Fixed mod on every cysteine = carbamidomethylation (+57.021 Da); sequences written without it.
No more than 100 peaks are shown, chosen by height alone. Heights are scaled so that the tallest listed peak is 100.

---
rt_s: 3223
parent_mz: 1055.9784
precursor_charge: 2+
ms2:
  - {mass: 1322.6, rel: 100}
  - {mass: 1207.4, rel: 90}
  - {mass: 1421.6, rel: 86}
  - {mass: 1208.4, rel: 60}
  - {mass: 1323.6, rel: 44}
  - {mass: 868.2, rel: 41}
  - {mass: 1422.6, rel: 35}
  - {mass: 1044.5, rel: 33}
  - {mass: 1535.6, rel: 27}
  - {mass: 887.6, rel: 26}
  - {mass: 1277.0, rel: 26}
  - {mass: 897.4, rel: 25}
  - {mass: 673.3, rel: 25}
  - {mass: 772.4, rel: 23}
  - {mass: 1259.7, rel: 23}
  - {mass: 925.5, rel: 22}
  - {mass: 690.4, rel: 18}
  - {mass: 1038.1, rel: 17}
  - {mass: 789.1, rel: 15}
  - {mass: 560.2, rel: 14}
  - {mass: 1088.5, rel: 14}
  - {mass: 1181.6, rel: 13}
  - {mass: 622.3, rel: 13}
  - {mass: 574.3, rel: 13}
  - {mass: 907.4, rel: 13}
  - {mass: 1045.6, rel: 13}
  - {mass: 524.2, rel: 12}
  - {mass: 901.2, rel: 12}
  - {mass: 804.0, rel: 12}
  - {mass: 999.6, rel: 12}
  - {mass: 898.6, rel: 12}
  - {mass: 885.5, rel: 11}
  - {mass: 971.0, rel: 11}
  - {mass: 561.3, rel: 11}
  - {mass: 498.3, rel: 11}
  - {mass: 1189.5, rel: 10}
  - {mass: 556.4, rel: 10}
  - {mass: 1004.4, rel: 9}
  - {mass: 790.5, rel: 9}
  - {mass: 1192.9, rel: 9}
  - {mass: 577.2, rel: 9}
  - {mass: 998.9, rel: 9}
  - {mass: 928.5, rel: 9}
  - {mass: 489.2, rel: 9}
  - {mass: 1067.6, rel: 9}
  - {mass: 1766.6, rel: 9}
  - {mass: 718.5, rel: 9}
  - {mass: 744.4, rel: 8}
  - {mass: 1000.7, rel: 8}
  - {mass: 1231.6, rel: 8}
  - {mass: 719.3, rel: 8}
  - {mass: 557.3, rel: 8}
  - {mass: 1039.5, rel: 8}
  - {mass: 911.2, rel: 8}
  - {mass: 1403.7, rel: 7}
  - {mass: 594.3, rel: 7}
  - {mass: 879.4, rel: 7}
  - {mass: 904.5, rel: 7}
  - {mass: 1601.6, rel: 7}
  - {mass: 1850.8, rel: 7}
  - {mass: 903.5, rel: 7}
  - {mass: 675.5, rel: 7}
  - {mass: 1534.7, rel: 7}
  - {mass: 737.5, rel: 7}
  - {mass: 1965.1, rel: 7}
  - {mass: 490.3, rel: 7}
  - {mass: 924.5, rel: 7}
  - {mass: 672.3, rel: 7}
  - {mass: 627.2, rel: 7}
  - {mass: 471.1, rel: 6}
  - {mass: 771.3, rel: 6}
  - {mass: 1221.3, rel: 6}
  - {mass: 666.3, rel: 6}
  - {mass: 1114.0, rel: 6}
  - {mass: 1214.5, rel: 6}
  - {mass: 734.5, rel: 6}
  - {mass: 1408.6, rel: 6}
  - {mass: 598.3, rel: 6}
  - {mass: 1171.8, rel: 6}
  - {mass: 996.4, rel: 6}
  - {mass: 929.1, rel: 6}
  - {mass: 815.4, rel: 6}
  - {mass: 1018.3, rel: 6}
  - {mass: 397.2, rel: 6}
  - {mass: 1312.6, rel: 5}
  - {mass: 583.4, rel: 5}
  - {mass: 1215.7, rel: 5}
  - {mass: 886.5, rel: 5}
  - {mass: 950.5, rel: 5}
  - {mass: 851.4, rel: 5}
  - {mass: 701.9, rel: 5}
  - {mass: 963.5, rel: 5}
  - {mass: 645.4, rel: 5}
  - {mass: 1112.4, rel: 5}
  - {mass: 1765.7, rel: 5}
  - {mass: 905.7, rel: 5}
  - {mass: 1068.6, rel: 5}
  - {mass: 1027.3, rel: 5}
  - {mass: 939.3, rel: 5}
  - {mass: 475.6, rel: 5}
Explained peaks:
622.3 y5
737.5 y6
897.4 y7
1044.5 y8
1207.4 y9
1322.6 y10
1421.6 y11
1534.7 y12
868.2 y14^2
925.5 y15^2
998.9 y16^2
577.2 b5
690.4 b6
904.5 b8
1067.6 b9
1214.5 b10
1765.7 b14
879.4 y7-H2O
1189.5 y9-H2O
1403.7 y11-H2O
489.2 b4-NH3
560.2 b5-NH3
672.3 b6-H2O
673.3 b6-NH3
771.3 b7-H2O
772.4 b7-NH3
1601.6 b13-NH3
1039.5 a9
898.6 y7 isotope
1045.6 y8 isotope
1068.6 b9 isotope
1208.4 y9 isotope
1323.6 y10 isotope
1422.6 y11 isotope
Hits:
  NFDEALVDYFCDEFKAK | 0.99
Calculated mass: 2109.9354 Da
Precursor error: +3.3 ppm
Intensity explained: 57%
Bonds covered: 12 of 16
Protein match: Heat shock 70 kDa protein 4L (Hspa4l, F7F2F3)
Protein positions: 414-430
Species: Rattus norvegicus
Measured neutral mass: 2109.942 Da
Order not shown by the fragments: E4-A5, E13-F14, K15-K17

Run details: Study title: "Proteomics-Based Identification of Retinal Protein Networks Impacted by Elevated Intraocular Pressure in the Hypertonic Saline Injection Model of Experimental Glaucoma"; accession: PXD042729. Species sampled: Rattus norvegicus. The sample: strain: Brown Norway; material: retina. Digestion enzyme: trypsin. Instrument used: LTQ Orbitrap Velos. Low-resolution MS/MS; allow 0.5 m/z on fragment masses.